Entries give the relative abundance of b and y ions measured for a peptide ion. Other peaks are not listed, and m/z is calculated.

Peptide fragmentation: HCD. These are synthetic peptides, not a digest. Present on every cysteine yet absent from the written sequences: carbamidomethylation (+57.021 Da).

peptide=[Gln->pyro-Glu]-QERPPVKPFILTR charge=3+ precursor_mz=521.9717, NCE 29
175.119 = 30 y1 | 247.622 = 10 b4^2+ | 276.167 = 30 y2 | 296.148 = 20 b5^2+ | 373.732 = 999 y6^2+ | 389.251 = 140 y3
397.183 = 120 b3 | 437.779 = 110 y7^2+ | 458.256 = 120 b8^2+ | 494.236 = 60 b4 | 502.335 = 300 y4 | 531.790 = 50 b9^2+
584.366 = 60 y10^2+ | 588.332 = 20 b10^2+ | 649.403 = 250 y5 | 690.357 = 599 b6 | 746.456 = 699 y6 | 818.452 = 519 b7
874.551 = 30 y7

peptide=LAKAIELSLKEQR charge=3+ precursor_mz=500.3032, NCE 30
175.119 = 40 y1 | 185.128 = 799 b2 | 280.661 = 70 y4^2+ | 303.178 = 250 y2 | 313.223 = 50 b3 | 313.697 = 20 b6^2+
337.203 = 90 y5^2+ | 370.239 = 20 b7^2+ | 380.719 = 120 y6^2+ | 384.261 = 90 b4 | 432.220 = 220 y3 | 437.261 = 200 y7^2+
497.345 = 40 b5 | 501.783 = 160 y8^2+ | 558.325 = 330 y9^2+ | 560.315 = 260 y4 | 593.843 = 999 y10^2+ | 598.866 = 30 b11^2+
626.387 = 160 b6 | 657.891 = 849 y11^2+ | 673.399 = 140 y5 | 693.409 = 430 y12^2+ | 760.431 = 220 y6 | 826.503 = 30 b8
873.515 = 110 y7 | 1002.558 = 110 y8 | 1115.642 = 40 y9 | 1186.679 = 40 y10

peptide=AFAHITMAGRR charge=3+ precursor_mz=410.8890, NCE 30
175.119 = 220 y1 | 219.113 = 220 b2 | 295.663 = 30 y5^2+ | 346.187 = 210 y6^2+ | 388.242 = 30 y3 | 402.729 = 500 y7^2+
427.209 = 20 b4 | 459.279 = 40 y4 | 471.259 = 470 y8^2+ | 506.777 = 999 y9^2+ | 580.311 = 180 y10^2+ | 590.319 = 40 y5
691.367 = 130 y6 | 804.451 = 50 y7

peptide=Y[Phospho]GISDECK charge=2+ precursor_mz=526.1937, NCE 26
147.113 = 80 y1 | 301.058 = 140 b2 | 307.143 = 110 y2 | 376.168 = 30 y6^2+ | 414.142 = 90 b3 | 436.186 = 50 y3
501.174 = 50 b4 | 551.213 = 220 y4 | 616.201 = 10 b5 | 638.245 = 999 y5 | 745.244 = 10 b6 | 751.329 = 150 y6
808.351 = 180 y7

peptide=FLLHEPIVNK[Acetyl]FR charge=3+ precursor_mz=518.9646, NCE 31
175.119 = 70 y1 | 261.160 = 80 b2 | 303.672 = 30 y4^2+ | 320.676 = 30 b5^2+ | 322.187 = 180 y2 | 353.206 = 50 y5^2+
369.203 = 80 b6^2+ | 458.274 = 30 y7^2+ | 492.293 = 230 y3 | 511.303 = 80 b4 | 591.325 = 60 y9^2+ | 606.336 = 999 y4
640.345 = 340 b5 | 647.867 = 50 y10^2+ | 704.409 = 40 y11^2+ | 705.404 = 619 y5 | 737.398 = 290 b6 | 818.488 = 30 y6
850.482 = 410 b7 | 915.541 = 230 y7 | 949.551 = 30 b8 | 1044.584 = 90 y8

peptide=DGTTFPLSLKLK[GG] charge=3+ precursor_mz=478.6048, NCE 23
173.056 = 110 b2 | 261.156 = 90 y1 | 274.103 = 160 b3 | 308.213 = 40 y4^2+ | 351.729 = 110 y5^2+ | 374.240 = 80 y2
375.151 = 70 b4 | 456.797 = 999 y7^2+ | 502.335 = 220 y3 | 522.219 = 320 b5 | 530.332 = 500 y8^2+ | 580.856 = 110 y9^2+
615.419 = 240 y4 | 619.272 = 300 b6 | 631.379 = 80 y10^2+ | 659.890 = 20 y11^2+ | 702.451 = 959 y5 | 732.356 = 80 b7
815.535 = 140 y6 | 819.388 = 30 b8 | 912.588 = 180 y7

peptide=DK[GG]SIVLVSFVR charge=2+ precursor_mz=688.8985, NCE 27
175.119 = 180 y1 | 274.187 = 40 y2 | 358.172 = 380 b2 | 421.256 = 80 y3 | 445.204 = 190 b3 | 508.288 = 330 y4
552.308 = 40 b9^2+ | 607.356 = 290 y5 | 657.357 = 200 b5 | 720.440 = 589 y6 | 770.441 = 140 b6 | 819.509 = 819 y7
869.509 = 140 b7 | 932.593 = 380 y8 | 956.541 = 40 b8 | 1019.625 = 999 y9